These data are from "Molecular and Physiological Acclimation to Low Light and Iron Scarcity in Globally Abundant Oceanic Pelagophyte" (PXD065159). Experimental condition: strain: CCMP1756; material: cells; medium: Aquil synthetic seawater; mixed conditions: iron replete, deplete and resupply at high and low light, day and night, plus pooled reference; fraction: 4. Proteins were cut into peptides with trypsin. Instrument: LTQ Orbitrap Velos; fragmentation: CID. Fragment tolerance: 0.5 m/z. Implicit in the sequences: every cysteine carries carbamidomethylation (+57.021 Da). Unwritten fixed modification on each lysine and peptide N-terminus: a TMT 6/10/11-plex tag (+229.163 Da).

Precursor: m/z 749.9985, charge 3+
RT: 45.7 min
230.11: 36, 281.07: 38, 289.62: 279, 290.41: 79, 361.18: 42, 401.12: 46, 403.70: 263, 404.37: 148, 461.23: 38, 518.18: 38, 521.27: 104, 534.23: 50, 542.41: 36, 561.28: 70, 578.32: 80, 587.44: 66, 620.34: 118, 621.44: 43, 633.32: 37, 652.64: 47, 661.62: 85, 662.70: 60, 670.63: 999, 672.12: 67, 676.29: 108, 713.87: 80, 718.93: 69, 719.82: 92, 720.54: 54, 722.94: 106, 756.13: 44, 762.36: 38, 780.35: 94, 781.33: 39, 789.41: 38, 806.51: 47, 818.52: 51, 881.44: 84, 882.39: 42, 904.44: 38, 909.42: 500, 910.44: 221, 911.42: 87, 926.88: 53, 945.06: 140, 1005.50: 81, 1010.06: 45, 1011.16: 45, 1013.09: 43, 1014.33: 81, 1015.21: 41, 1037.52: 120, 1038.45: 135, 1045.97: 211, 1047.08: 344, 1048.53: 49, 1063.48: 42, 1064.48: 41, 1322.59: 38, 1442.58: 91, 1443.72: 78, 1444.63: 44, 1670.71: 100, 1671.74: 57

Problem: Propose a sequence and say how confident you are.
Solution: MCVCEPGYTDIDCSRR (99%)

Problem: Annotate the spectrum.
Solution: 289.62 (y4++), 361.18 (b1), 403.70 (y6++), 461.23 (y7++), 521.27 (b2), 561.28 (y4-NH3), 578.32 (y4), 620.34 (b3), 621.44 (b3 isotope), 670.63 (y11++), 676.29 (y5-NH3), 762.36 (b4-H2O), 780.35 (b4), 781.33 (b4 isotope), 789.41 (y6-NH3), 806.51 (y6), 881.44 (a5), 904.44 (y7-NH3), 909.42 (b5), 910.44 (b5 isotope), 1005.50 (y8-NH3), 1037.52 (b15++), 1063.48 (b7), 1322.59 (y11-NH3), 1442.58 (b10), 1443.72 (b10 isotope), 1670.71 (b12), 1671.74 (b12 isotope)